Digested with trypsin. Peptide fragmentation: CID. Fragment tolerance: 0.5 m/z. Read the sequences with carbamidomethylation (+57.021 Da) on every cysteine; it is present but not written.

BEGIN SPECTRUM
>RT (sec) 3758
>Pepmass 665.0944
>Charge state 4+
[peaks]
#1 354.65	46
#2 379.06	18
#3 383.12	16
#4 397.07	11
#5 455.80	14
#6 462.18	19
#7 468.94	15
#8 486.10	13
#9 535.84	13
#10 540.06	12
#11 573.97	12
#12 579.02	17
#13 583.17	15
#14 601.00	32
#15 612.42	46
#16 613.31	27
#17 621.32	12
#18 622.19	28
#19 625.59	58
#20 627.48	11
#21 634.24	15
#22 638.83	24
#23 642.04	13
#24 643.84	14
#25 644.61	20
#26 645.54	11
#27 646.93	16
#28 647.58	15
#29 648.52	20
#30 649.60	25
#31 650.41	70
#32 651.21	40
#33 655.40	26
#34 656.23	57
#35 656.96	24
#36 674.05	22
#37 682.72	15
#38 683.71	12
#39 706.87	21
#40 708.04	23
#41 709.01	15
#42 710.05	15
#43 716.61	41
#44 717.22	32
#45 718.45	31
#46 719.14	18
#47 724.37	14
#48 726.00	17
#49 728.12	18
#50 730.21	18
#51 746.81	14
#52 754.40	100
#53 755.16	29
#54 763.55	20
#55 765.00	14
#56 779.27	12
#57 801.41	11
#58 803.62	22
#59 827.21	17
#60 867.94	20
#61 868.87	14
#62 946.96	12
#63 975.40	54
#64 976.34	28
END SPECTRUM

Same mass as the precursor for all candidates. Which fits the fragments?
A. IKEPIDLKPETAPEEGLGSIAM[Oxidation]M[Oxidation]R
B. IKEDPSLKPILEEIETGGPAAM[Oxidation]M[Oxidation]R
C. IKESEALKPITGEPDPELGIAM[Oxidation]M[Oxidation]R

The peptide is IKEDPSLKPILEEIETGGPAAM[Oxidation]M[Oxidation]R (B). For the b and y ions, the match counts are 11 for A, 27 for B and 12 for C.

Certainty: secure
Assignments: y6++ (354.65); y4 (540.06); b12++ (682.72); b14++ (803.62); b15++ (867.94); b17++ (946.96); b18++ (975.40)